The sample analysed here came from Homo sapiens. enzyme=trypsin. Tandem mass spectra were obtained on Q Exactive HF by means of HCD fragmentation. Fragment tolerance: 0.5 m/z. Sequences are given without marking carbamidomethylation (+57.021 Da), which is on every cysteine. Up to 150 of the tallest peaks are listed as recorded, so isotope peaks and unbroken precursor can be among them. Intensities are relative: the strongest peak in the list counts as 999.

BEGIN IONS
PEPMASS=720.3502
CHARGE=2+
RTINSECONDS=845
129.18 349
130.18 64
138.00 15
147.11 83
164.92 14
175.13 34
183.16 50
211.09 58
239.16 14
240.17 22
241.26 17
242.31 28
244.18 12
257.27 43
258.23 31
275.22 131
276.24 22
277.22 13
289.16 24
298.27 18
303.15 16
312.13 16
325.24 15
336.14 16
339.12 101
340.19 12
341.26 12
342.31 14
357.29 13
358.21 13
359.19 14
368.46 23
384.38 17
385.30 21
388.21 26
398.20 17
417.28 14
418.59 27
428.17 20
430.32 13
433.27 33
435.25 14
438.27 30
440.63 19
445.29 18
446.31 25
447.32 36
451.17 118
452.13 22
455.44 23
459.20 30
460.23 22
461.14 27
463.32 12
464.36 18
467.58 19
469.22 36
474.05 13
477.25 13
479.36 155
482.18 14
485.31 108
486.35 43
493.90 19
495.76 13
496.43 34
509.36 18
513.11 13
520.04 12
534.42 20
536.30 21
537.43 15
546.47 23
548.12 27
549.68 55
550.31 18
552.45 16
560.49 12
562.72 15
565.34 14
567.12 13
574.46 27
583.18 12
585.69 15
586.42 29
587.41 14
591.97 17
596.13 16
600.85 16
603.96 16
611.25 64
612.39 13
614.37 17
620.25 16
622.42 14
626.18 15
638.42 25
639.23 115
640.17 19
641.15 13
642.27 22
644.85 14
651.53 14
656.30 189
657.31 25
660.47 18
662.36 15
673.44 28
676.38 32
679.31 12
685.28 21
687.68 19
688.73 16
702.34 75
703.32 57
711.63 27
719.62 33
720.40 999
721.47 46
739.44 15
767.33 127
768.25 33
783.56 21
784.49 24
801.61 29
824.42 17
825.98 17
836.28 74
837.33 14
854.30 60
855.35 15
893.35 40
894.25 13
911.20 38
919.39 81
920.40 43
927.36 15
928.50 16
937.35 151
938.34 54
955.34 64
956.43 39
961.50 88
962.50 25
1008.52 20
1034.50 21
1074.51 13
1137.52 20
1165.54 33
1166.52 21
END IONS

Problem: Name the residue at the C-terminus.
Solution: Lysine (K)

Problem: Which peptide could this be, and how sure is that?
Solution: [-17.0265]-QETHCQSTPLKK - 0.99

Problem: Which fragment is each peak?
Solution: 129.18 = y_1-H2O; 147.11 = y_1; 257.27 = y_2-H2O; 275.22 = y_2; 388.21 = y_3; 451.17 = a_4; 461.14 = b_4-H2O; 479.36 = b_4; 485.31 = y_4; 486.35 = y_4 iso1; 586.42 = y_5; 587.41 = y_5 iso1; 611.25 = a_5; 639.23 = b_5; 640.17 = b_5 iso1; 673.44 = y_6; 767.33 = b_6; 768.25 = b_6 iso1; 784.49 = y_7-NH3; 801.61 = y_7; 836.28 = b_7-H2O; 837.33 = b_7-H2O iso1; 854.30 = b_7; 855.35 = b_7 iso1; 937.35 = b_8-H2O; 955.34 = b_8; 956.43 = b_8 iso1; 961.50 = y_8; 962.50 = y_8 iso1; 1165.54 = b_10; 1166.52 = b_10 iso1

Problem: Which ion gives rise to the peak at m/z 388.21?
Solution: m/z 388.21 = y_3; the last 3 residues (LKK), charge 1+.